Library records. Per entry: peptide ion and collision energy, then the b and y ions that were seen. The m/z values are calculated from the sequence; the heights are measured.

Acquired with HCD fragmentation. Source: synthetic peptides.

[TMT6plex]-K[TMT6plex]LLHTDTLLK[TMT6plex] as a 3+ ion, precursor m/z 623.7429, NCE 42
1) mz:294.218, h:340, ion:b1++
2) mz:350.760, h:599, ion:b2++
3) mz:376.276, h:999, ion:y1
4) mz:407.302, h:539, ion:b3++
5) mz:475.831, h:320, ion:b4++
6) mz:489.360, h:450, ion:y2
7) mz:526.355, h:50, ion:b5++
8) mz:528.816, h:20, ion:y7++
9) mz:583.869, h:539, ion:b6++
10) mz:587.428, h:300, ion:b1
11) mz:602.444, h:170, ion:y3
12) mz:634.392, h:200, ion:b7++
13) mz:690.934, h:90, ion:b8++
14) mz:700.512, h:200, ion:b2
15) mz:703.492, h:260, ion:y4
16) mz:747.476, h:60, ion:b9++
17) mz:813.596, h:170, ion:b3
18) mz:818.518, h:180, ion:y5
19) mz:919.566, h:190, ion:y6
20) mz:1056.625, h:70, ion:y7

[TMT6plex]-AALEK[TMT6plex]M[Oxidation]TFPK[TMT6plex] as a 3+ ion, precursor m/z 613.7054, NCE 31
1) mz:301.207, h:10, ion:b1
2) mz:372.244, h:10, ion:b2
3) mz:473.328, h:50, ion:y2
4) mz:486.318, h:20, ion:b5++
5) mz:610.360, h:10, ion:b7++
6) mz:614.371, h:999, ion:b4
7) mz:620.397, h:20, ion:y3
8) mz:683.894, h:20, ion:b8++
9) mz:721.445, h:10, ion:y4

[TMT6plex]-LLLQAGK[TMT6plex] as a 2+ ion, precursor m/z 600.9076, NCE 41
1) mz:343.254, h:999, ion:b1
2) mz:376.276, h:170, ion:y1
3) mz:433.297, h:440, ion:y2
4) mz:456.338, h:799, ion:b2
5) mz:504.334, h:529, ion:y3
6) mz:569.422, h:400, ion:b3
7) mz:632.393, h:410, ion:y4
8) mz:697.481, h:380, ion:b4
9) mz:745.477, h:370, ion:y5
10) mz:768.518, h:140, ion:b5
11) mz:825.540, h:50, ion:b6
12) mz:858.561, h:320, ion:y6

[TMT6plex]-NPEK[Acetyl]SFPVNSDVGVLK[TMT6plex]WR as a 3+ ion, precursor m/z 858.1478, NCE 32
1) mz:175.119, h:130, ion:y1
2) mz:344.213, h:689, ion:b1
3) mz:359.732, h:20, ion:y3++
4) mz:361.198, h:60, ion:y2
5) mz:370.711, h:80, ion:b4++
6) mz:414.227, h:60, ion:b5++
7) mz:416.274, h:30, ion:y4++
8) mz:487.761, h:20, ion:b6++
9) mz:494.319, h:60, ion:y6++
10) mz:543.853, h:999, ion:y7++
11) mz:570.308, h:110, ion:b3
12) mz:601.366, h:40, ion:y8++
13) mz:644.882, h:30, ion:y9++
14) mz:686.359, h:20, ion:b10++
15) mz:701.904, h:140, ion:y10++
16) mz:718.456, h:50, ion:y3
17) mz:740.414, h:170, ion:b4
18) mz:799.964, h:480, ion:y12++
19) mz:827.446, h:290, ion:b5
20) mz:831.540, h:90, ion:y4
21) mz:873.499, h:100, ion:y13++
22) mz:917.015, h:110, ion:y14++
23) mz:930.609, h:30, ion:y5
24) mz:974.514, h:420, ion:b6
25) mz:987.630, h:140, ion:y6
26) mz:1002.067, h:100, ion:y15++
27) mz:1086.698, h:90, ion:y7
28) mz:1106.623, h:60, ion:b16++
29) mz:1115.115, h:430, ion:y17++
30) mz:1170.636, h:30, ion:b8
31) mz:1199.662, h:80, ion:b17++
32) mz:1288.757, h:80, ion:y9
33) mz:1402.800, h:110, ion:y10
34) mz:1486.738, h:90, ion:b11
35) mz:1598.922, h:90, ion:y12